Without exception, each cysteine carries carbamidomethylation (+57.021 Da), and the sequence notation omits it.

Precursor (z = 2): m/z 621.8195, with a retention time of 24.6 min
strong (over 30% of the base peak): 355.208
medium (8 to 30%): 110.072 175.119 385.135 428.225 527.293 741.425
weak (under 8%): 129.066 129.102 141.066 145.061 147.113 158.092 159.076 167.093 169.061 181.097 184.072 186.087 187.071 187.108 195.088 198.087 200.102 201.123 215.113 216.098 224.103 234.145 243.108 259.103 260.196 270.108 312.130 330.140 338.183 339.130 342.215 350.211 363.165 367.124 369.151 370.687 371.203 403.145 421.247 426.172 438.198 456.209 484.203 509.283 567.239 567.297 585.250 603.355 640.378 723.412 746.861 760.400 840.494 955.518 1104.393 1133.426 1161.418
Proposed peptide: EGTDVTIVGHSK, almost certain
Modified residues: none; Error: -0.6 ppm; Explained intensity: 35%; Bonds covered: 10 of 11; From protein: Pyruvate dehydrogenase E1 component subunit beta (A0A0F7SLN6); Residues: 250-261; Neutral mass: 1241.624 Da; Residues the ladder does not order: E1-G2
Fragment annotation:
110.072: imm. H
129.102: y1-H2O
147.113: y1
159.076: a2
169.061: b2-H2O
187.071: b2
234.145: y2
270.108: b3-H2O
371.203: y3
385.135: b4-H2O
403.145: b4
428.225: y4
484.203: b5-H2O
509.283: y5-H2O
527.293: y5
585.250: b6-H2O
640.378: y6
723.412: y7-H2O
741.425: y7
840.494: y8
955.518: y9

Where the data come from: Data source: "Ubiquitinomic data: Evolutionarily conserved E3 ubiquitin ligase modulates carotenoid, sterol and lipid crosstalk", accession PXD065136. The sample was prepared from Phaffia rhodozyma. Recorded for this sample: strain: CBS 6938; material: cells; time: 12 h culture; extract: K-ε-GG ubiquitin remnant peptide enrichment. For digestion, trypsin was used. Mass spectrometer Q Exactive HF-X, fragmentation HCD.